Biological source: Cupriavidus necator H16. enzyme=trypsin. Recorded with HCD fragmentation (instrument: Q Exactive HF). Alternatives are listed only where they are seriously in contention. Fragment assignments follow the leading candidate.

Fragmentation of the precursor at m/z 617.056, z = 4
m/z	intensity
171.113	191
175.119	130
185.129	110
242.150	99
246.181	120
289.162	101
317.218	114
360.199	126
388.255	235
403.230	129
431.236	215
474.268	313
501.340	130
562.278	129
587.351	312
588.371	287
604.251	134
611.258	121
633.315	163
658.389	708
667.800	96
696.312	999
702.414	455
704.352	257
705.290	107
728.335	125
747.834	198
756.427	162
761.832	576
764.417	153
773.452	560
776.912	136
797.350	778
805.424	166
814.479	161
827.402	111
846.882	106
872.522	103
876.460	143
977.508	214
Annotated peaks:
- y2, 246.181
- y3, 317.218
- y4, 388.255
- y5, 501.340
- y6, 588.371
- y7, 702.414
- y8, 773.452
- y9, 872.522
- b2, 185.129
- b10^2+, 611.258
- b11^2+, 667.800
- b12^2+, 696.312
- b13^2+, 761.832
- b14^2+, 797.350
- b15^2+, 846.882
- y8-17, 756.427
- LG internal, 171.113
- AVA internal, 242.150
Peptide: AIWSVHC(+57.02)HN(+0.98)DLGMAVANSLAAVK (confidence 85%)
Modifications: carbamidomethylation on C7 and deamidation on N9 | Elemental formula: C107H169N31O32S2 | Backbone bonds with an ion: 13 of 22 | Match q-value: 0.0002 | Observed mass: 2464.195 Da | Residues the ladder does not order: A1-I2, W3-D10, V22-K23